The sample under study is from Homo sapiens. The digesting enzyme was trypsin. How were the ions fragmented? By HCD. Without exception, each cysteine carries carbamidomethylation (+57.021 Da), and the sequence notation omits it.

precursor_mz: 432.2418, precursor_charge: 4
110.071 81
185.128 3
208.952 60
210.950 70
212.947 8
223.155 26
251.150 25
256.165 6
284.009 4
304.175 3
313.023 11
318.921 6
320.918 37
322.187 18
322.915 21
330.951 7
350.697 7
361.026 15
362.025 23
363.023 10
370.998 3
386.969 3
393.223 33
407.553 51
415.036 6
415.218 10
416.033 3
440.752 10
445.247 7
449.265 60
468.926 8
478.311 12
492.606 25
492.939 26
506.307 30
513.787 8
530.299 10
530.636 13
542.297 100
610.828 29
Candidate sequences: {"HIAAIHGEPTASRLPR": "high"}
Modified residues: none | Chemical formula: C75H124N26O21 | Mass error: -3.1 ppm | Share of listed intensity explained: 68% | Protein: Peroxisomal biogenesis factor 39 (PEX39, Q5I0X4) | Position in protein: 41-56 | Species: Homo sapiens | Stretches of unproven order: P9-R16
Ions assigned:
y8 2+: 449.265
y9 2+: 513.787
y10 2+: 542.297
y11 2+: 610.828
y11 3+: 407.553
y12 3+: 445.247
y13 3+: 468.926
y14 3+: 492.606
y15 3+: 530.299
b2: 251.150
b3: 322.187
b4: 393.223
b5: 506.307
b7 2+: 350.697
b8 2+: 415.218
y8-NH3 2+: 440.752
b3-H2O: 304.175
a2: 223.155
a5: 478.311
IA internal: 185.128
IAA internal: 256.165
H immonium: 110.071
y14 3+ iso1: 492.939
y15 3+ iso1: 530.636